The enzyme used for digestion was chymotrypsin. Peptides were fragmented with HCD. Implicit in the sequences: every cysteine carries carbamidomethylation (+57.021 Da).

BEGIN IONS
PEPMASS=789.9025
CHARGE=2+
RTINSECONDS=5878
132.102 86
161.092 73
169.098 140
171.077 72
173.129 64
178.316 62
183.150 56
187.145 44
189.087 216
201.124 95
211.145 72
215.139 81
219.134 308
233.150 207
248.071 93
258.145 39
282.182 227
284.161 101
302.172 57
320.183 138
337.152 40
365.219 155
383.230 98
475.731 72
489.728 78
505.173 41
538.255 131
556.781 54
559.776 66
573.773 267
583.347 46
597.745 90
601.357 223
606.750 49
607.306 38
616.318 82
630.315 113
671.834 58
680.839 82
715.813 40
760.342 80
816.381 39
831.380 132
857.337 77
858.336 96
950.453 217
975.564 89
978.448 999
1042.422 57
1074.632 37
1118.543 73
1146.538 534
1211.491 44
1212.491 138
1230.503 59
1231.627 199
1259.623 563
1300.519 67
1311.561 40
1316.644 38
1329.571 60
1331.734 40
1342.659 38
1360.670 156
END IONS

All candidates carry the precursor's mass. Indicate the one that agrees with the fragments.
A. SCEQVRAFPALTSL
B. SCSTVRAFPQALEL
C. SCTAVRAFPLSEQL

The peptide is SCEQVRAFPALTSL (A). Matched b and y ions stand at 20 for A, 3 for B and 3 for C.

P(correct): 99%
Annotation: b8 = 978.448, b11 = 1259.623, b10 = 1146.538, y2 = 219.134, b10^2 = 573.773, PAL internal = 282.182, y6 = 601.357, a8 = 950.453, TS internal = 189.087, a11 = 1231.627, b12 = 1360.670, PA internal = 169.098, y3 = 320.183, b7 = 831.380, b9^2 = 538.255, b11^2 = 630.315, PALT internal = 383.230, y2-H2O = 201.124, b2 = 248.071, y9 = 975.564, y1 = 132.102, b12^2 = 680.839, LT internal = 215.139, b6 = 760.342, b8^2 = 489.728, a10 = 1118.543, TS-CO internal = 161.092, TS-H2O internal = 171.077, b12-H2O^2 = 671.834, y3-H2O = 302.172, y6-H2O = 583.347, LT-CO internal = 187.145, b4 = 505.173, y12 = 1331.734, b12-H2O = 1342.659, y10 = 1074.632